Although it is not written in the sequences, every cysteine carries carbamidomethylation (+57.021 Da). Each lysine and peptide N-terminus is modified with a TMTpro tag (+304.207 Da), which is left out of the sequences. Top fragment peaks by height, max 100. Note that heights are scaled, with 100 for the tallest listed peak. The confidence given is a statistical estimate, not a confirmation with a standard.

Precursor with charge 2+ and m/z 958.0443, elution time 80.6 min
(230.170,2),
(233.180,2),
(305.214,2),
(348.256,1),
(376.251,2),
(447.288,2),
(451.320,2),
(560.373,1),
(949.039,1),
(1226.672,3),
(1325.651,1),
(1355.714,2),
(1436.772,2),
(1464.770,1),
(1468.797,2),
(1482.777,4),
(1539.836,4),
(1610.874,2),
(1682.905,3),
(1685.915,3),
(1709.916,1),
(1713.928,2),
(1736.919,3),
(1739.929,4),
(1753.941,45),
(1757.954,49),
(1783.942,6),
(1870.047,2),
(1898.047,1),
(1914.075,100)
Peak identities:
m/z 451.32: y1
m/z 1355.71: y8
m/z 1468.80: y9
m/z 1539.84: y10
m/z 376.25: b1
m/z 447.29: b2
m/z 560.37: b3
m/z 1464.77: b10
m/z 348.26: a1
m/z 1436.77: a10
m/z 949.04: precursor-H2O 2+
m/z 305.21: whole tag
Likeliest peptide: AAIENYVLTYK + a sodium ion in place of a proton (+21.982 Da) (site open) 40%; or none of these 60%
Neutral mass: 1914.074 Da

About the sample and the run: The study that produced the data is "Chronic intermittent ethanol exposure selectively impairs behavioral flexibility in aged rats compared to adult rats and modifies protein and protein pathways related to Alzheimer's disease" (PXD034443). The analysed material came from Rattus norvegicus. Recorded for this sample: material: hippocampus; time: aged (70 weeks old at start); tmt mix: ethanol gavage and water gavage rats; fraction: 10. Cleavage enzyme: trypsin. The mass spectrometer was Q Exactive HF.